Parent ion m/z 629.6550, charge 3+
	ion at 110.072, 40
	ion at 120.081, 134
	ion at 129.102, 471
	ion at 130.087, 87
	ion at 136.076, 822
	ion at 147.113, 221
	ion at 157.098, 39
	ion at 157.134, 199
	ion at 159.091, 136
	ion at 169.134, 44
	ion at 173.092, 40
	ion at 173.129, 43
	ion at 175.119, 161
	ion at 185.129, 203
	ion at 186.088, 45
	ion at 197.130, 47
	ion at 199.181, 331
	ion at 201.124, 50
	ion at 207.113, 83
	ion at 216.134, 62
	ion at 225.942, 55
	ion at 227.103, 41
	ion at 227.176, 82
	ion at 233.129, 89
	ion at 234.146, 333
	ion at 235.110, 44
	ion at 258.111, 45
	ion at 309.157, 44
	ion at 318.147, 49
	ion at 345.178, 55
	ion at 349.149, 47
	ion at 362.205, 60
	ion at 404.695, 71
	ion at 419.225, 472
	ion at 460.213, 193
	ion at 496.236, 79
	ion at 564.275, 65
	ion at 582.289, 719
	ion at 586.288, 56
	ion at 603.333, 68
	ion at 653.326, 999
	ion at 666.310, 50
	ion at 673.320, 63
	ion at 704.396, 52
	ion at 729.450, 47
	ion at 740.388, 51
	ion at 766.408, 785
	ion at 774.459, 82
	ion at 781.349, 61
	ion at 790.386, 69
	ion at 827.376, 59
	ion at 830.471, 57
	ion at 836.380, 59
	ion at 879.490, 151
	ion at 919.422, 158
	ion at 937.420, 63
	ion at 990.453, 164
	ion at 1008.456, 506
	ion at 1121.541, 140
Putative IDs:
* INDKDSYTAILAYGQSK, 99%
Mods: none
Calculated monoisotopic mass: 1885.9422 Da
Precursor error: +0.5 ppm
Intensity explained: 81%
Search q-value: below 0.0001
Species: Solanum lycopersicum
Order not fixed by the main ion series: I1-D5
Peak identities:
ion	m/z
y1	147.113
y2	234.146
y3	362.205
y4	419.225
y5	582.289
y6	653.326
y7	766.408
y8	879.490
b5	586.288
b6	673.320
b7	836.380
b8	937.420
b9	1008.456
b10	1121.541
y1-H2O	129.102
y1-NH3	130.087
y2-H2O	216.134
y3-NH3	345.178
y3-NH3++	173.092
y5-H2O	564.275
b8-H2O	919.422
b8-H2O++	460.213
b9-H2O	990.453
int. AI-CO	157.134
int. AI	185.129
int. GQ	186.088
int. IL-CO	199.181
int. AY-CO	207.113
int. IL	227.176
int. AY	235.110
int. YGQ	349.149
immonium Y	136.076

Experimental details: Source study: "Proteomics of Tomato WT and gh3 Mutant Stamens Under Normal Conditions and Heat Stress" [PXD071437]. Biological source: Solanum lycopersicum. Sample details: strain: Micro-Tom; material: stamens from 10 mm floral buds. Protease for the digest: trypsin. Analysis was carried out on Q Exactive.